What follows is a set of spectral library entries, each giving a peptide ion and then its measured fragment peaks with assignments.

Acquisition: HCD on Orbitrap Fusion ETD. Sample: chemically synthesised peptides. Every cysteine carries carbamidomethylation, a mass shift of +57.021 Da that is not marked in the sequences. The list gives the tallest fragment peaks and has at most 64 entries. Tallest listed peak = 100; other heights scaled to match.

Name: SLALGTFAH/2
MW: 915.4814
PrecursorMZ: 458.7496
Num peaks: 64
101.071 2
102.055 4
110.071 26 immonium H
120.081 30 immonium F
129.066 2
129.102 14
130.086 7
136.075 10
143.117 5 int. LG-CO
147.113 9
155.081 2
156.077 32 y1
157.096 2
157.134 15 int. LA-CO
159.076 2 int. GT
169.096 2
169.133 5
171.113 5 int. LG
173.092 2
173.128 100 a2
175.119 13
178.213 6
183.112 4 b2-H2O
183.149 17
185.128 9 int. LA
185.164 3
197.129 4
199.108 2
199.180 4
201.123 60 b2
211.144 8
215.139 2
217.082 7
227.114 16 y2
227.138 2
228.136 3
229.119 2
235.119 2
240.134 2
244.167 2 a3
245.076 8
251.151 5
258.146 4
261.158 2
272.160 29 b3
284.171 2
312.155 12
374.180 9 y3
377.183 2 int. GTFA
440.312 2
462.274 2
475.234 5 y4
492.268 2
514.240 8 y5-H2O
532.251 31 y5
535.257 2
543.297 5
561.310 3
639.345 2
640.342 3
645.337 16 y6
698.363 5 y7-H2O
705.432 10
716.371 33 y7
Conf.: 0.99